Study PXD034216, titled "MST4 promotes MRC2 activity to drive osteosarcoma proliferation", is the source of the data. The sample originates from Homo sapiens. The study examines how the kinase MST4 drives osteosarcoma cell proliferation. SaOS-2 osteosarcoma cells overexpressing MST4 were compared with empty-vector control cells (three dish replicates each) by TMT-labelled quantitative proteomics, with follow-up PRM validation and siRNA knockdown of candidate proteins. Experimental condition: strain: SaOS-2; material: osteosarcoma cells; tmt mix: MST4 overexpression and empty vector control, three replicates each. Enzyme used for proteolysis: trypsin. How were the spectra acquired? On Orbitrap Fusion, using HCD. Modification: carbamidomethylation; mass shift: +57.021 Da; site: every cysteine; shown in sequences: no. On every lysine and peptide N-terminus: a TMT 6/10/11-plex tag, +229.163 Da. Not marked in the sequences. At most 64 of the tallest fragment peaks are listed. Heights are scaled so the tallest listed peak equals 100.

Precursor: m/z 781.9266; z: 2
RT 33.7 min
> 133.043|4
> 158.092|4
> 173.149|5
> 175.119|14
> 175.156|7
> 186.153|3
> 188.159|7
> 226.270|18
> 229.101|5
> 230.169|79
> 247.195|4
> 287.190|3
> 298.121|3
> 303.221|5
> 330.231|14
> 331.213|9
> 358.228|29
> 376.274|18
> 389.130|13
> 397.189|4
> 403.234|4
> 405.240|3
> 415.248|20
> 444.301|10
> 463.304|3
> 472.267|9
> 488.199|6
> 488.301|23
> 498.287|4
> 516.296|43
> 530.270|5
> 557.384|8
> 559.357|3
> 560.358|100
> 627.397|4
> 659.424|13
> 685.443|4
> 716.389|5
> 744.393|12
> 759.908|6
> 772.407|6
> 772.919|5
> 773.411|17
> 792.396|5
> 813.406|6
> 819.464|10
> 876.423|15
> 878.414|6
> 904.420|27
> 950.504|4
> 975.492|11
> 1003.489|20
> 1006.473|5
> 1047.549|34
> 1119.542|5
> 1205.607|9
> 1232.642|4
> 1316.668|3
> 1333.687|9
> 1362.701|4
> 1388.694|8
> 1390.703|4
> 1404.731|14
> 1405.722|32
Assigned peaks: 133.043 C(cam) immonium; 229.101 PM internal; 230.169 tag ion; 330.231 a1; 358.228 b1; 376.274 y1; 389.130 PMC internal; 415.248 b2; 463.304 y2; 488.199 PMCV internal; 488.301 a3; 498.287 b3-H2O; 516.296 b3; 560.358 y3; 659.424 y4; 716.389 a5; 744.393 b5; 772.919 parent-H2O++; 773.411 parent-NH3++; 819.464 y5; 876.423 a6; 904.420 b6; 950.504 y6; 975.492 a7; 1003.489 b7; 1047.549 y7; 1205.607 y9
Likeliest peptide: QGTPMCVPSK
Estimated confidence: 99%
Theoretical neutral mass: 1561.8362 Da; Intensity explained: 68%; Backbone bonds with an ion: 9 of 9; Taxon: Homo sapiens